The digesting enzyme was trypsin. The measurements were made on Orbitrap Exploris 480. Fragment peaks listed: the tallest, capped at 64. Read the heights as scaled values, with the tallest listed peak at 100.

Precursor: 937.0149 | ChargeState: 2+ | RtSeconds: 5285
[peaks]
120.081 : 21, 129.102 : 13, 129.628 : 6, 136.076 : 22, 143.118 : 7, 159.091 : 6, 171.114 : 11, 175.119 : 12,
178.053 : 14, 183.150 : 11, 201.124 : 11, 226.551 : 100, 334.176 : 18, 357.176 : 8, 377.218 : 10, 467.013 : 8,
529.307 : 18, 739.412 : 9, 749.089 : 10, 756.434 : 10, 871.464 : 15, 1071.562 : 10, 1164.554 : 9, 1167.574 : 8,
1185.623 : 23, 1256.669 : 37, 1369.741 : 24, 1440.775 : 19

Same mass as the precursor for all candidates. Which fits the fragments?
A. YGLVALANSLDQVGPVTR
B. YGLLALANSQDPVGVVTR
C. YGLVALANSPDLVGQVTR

Select A (YGLVALANSLDQVGPVTR). Per candidate, the matched b and y ions number 9 for A, 2 for B and 7 for C.

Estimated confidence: 99%
Peak labels: 136.08 (immonium Y), 143.12 (int GL-CO), 171.11 (int GL), 175.12 (y1), 201.12 (int SL), 334.18 (b3), 357.18 (int LDQ), 529.31 (y5), 739.41 (y7-NH3), 756.43 (y7), 871.46 (y8), 1185.62 (y11), 1256.67 (y12), 1369.74 (y13), 1440.78 (y14)